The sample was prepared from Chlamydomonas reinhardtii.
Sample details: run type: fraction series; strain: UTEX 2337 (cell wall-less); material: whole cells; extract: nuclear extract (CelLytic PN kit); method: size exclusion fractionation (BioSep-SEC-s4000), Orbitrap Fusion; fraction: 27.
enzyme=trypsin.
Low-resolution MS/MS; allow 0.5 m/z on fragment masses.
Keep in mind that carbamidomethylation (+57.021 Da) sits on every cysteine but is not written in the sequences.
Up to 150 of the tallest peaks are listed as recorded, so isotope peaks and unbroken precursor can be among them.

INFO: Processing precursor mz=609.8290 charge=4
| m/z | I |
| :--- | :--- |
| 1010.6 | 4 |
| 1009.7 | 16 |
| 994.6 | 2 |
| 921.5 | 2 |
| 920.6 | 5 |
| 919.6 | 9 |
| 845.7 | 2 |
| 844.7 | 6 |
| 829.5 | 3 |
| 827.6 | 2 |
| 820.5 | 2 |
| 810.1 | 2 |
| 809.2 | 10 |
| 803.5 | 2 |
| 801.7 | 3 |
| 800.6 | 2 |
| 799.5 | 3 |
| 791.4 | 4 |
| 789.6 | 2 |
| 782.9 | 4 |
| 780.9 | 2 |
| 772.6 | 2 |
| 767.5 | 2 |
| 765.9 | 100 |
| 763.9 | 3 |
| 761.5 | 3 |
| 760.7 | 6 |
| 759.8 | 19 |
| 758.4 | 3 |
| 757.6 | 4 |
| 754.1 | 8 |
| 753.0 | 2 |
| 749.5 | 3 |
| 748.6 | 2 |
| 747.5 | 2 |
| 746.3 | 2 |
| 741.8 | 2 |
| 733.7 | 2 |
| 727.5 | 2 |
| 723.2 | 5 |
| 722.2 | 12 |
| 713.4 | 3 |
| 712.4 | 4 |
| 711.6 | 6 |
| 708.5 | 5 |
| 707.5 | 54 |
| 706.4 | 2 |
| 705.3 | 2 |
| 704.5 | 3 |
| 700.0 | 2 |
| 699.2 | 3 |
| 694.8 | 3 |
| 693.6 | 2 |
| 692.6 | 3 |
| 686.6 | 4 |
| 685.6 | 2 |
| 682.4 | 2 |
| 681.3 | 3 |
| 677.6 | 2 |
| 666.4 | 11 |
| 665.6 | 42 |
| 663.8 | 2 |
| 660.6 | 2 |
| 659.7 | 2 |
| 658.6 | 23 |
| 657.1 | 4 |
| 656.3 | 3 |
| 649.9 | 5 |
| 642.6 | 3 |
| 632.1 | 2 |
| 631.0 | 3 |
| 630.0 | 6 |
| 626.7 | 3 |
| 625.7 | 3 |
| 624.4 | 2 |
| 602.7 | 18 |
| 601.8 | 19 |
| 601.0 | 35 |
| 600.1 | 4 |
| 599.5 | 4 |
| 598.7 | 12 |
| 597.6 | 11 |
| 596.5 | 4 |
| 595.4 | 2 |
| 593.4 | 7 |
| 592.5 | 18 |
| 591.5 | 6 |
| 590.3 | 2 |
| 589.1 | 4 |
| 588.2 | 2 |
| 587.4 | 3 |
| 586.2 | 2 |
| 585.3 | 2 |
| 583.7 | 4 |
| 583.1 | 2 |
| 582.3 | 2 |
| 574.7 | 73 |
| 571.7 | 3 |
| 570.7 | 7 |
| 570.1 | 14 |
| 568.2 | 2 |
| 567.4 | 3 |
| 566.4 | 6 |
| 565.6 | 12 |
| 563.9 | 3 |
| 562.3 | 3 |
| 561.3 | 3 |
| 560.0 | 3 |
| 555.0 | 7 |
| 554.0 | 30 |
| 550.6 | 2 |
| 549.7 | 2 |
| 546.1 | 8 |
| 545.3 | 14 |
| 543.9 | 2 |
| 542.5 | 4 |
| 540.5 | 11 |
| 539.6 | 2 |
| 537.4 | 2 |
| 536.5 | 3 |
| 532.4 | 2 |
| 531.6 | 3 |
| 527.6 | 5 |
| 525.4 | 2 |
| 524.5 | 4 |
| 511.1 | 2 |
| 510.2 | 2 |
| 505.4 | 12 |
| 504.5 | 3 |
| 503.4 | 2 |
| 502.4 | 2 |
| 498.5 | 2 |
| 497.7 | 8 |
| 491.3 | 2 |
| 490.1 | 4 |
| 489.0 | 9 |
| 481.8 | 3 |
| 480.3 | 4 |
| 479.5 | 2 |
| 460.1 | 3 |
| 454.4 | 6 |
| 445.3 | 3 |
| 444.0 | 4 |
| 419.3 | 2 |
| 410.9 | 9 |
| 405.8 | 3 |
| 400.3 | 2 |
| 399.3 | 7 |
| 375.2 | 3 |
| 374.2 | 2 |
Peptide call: AAPRPGAQASSINPAKPNFAAMLR
Estimated probability: 99%
Runners-up: nothing close
Calculated monoisotopic mass: 2435.2856 Da | Backbone bonds with an ion: 8 of 23 | From protein: Smr domain-containing protein (CHLRE_10g418400v5, A0A2K3D8Y7) | Position in protein: 500-523 | Species: Chlamydomonas reinhardtii | Residues the ladder does not order: A1-Q8, N13-K16, P17-F19, M22-R24
Peak labels: 561.3 is y5+; 919.6 is y8+; 665.6 is y12++; 722.2 is y13++; 765.9 is y14++; 809.2 is y15++; 749.5 is b8+; 820.5 is b9+; 410.9 is b9++; 497.7 is b11++; 1009.7 is b21++; 545.3 is b12-H2O++; 920.6 is y8+ 13C